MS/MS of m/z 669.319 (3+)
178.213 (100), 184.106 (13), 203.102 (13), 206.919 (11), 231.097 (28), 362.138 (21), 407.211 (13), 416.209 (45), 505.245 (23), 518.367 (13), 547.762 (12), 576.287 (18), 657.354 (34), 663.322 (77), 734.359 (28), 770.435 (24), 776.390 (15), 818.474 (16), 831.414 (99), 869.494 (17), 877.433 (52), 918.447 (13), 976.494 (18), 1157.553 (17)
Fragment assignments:
  505.245 y_4+
  576.287 y_5+ +A
  663.322 y_6+ +S
  734.359 y_7+ +A
  918.447 y_9+ +SP
  831.414 b_6+
  416.209 b_6++
  407.211 y_8-H2O++
  1157.553 y_12-H2O+
Putative peptide: QMLSK[GG]EADASPASAGIC[Carbamidomethyl]R
How sure: very likely, 90%
Elemental formula: C80H136N26O30S2; Intensity explained: 46%; Backbone bonds with an ion: 6 of 17; Protein: Nuclear pore complex protein Nup85 (NUP85, Q9BW27); Position in protein: 214-231; Measured neutral mass: 2004.935 Da; Order taken from the database: Q1-E6, A7-A9, S10-P11, G15-R18

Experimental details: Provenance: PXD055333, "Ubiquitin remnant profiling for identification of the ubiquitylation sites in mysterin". The origin of the sample is Homo sapiens. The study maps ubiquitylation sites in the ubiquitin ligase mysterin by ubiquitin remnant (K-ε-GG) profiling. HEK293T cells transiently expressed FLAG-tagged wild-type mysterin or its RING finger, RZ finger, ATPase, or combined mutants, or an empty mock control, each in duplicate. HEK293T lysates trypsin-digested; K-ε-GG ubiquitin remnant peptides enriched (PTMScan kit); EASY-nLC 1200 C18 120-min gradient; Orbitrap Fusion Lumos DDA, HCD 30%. The sample: strain: HEK293T; material: cells; genotype: mysterin RZ finger mutant (H4509A) overexpression; extract: K-ε-GG ubiquitin remnant peptide enrichment. Protease used: trypsin. MS/MS on Orbitrap Fusion Lumos, fragmentation by HCD.